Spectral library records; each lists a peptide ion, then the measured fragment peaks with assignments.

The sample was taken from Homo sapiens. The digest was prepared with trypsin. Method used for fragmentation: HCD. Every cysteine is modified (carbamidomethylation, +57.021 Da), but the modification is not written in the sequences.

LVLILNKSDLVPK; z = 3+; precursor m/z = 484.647
110.072 3, 120.081 18, 129.102 24 (y1-H2O), 130.087 3 (y1-NH3), 133.128 2, 136.076 12, 137.116 2, 147.113 12 (y1)
159.092 4, 175.119 2, 181.138 1, 183.113 3, 185.130 3, 185.165 100 (a2), 199.181 31 (int LI-CO), 201.123 7 (int DL-CO)
213.160 38 (b2), 219.149 7, 226.119 3, 226.155 14 (y2-H2O), 227.176 16 (int LI), 228.135 4 (int LN), 229.119 3 (int DL), 233.165 2
243.145 4 (int NK), 244.166 91 (y2), 247.144 4, 251.105 3, 276.135 2, 316.151 2 (int SDL), 326.244 6 (b3), 340.258 1 (int LIL)
341.219 1 (int ILN), 343.234 4 (y3), 356.229 1 (int LNK), 386.200 6, 415.219 3 (int SDLV), 437.251 2, 450.759 5 (y8^2), 456.319 1 (y4)
498.793 1 (y9-NH3^2), 507.303 16 (y9^2), 543.314 7, 558.288 4, 563.847 13 (y10^2), 577.209 2, 620.386 22 (y11^2), 657.359 12
658.369 12 (y6), 670.419 4, 671.370 2, 742.445 1, 753.414 4, 763.352 2, 770.443 16, 784.457 4
786.474 6 (y7), 883.518 7, 897.535 5, 900.519 11 (y8), 979.582 3 (b9-NH3), 996.606 12 (b9), 1013.594 11 (y9), 1096.683 1
Assignment confidence: near certain